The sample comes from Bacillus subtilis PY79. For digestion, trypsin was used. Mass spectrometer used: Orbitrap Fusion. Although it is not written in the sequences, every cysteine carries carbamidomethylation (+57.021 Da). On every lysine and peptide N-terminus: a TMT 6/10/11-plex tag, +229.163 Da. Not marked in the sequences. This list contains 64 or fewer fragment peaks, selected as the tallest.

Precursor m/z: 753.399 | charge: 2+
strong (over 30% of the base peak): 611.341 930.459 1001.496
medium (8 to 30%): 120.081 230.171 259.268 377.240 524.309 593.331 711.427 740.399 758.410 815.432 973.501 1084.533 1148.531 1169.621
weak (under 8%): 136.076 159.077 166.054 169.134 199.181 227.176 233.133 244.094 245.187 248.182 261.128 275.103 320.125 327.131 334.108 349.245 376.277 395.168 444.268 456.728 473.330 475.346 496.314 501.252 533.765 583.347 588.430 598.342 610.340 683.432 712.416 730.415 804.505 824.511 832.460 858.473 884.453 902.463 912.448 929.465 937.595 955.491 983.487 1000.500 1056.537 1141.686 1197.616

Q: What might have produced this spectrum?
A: FFSFGDAM(ox)LII (high, 99%)

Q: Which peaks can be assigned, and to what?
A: 245.19 is y2, 377.24 is b1, 524.31 is b2, 611.34 is b3, 758.41 is b4, 815.43 is b5, 930.46 is b6, 1001.50 is b7, 1148.53 is b8, 227.18 is y2-H2O, 593.33 is b3-H2O, 740.40 is b4-H2O, 912.45 is b6-H2O, 983.49 is b7-H2O, 1084.53 is b8-CH4SO, 1197.62 is b9-CH4SO, 349.25 is a1, 496.31 is a2, 583.35 is a3, 730.42 is a4, 902.46 is a6, 973.50 is a7, 233.13 is int(M(ox)L-CO), 244.09 is int(GDA), 261.13 is int(M(ox)L), 320.13 is int(FGD), 334.11 is int(DAM(ox)), 120.08 is immonium F, 230.17 is tag ion